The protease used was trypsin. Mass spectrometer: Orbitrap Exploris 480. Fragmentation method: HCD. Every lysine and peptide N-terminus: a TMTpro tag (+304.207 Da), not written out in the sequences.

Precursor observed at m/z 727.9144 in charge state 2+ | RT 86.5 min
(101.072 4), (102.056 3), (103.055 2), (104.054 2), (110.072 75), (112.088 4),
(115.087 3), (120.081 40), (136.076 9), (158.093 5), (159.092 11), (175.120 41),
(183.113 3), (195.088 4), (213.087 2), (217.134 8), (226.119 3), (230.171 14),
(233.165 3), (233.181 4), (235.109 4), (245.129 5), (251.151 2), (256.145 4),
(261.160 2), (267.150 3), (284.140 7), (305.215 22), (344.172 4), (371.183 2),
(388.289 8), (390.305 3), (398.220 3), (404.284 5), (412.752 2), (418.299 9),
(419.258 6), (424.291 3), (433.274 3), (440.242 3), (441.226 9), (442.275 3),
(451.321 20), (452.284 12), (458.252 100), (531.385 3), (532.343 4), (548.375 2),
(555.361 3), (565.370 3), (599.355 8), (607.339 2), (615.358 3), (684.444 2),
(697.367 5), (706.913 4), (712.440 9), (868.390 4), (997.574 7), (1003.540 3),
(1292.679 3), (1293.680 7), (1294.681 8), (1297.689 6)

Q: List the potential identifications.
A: {"FFLLGDPWR": "90%"}

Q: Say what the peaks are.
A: Imm-R-NH3 112.088 | Imm-F 120.081 | y1-NH3 158.093 | Imm-W 159.092 | y1 175.120 | DP internal 213.087 | FL-CO internal 233.165 | PW-CO internal 256.145 | FL internal 261.160 | PW internal 284.140 | cleaved tag 305.215 | y2-NH3 344.172 | a1 424.291 | y3-H2O 440.242 | y3-NH3 441.226 | b1 452.284 | y3 458.252 | b2 599.355 | a3 684.444 | b3 712.440 | b6 997.574 | y8 1003.540

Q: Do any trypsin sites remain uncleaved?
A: No site was missed.

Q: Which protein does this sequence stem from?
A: Sialic acid-binding Ig-like lectin 12 (Siglec12, Q91Y57), residues 97 to 105.

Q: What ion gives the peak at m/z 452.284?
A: Ion b1 is the peak at m/z 452.284: the first residue (F), charge 1+.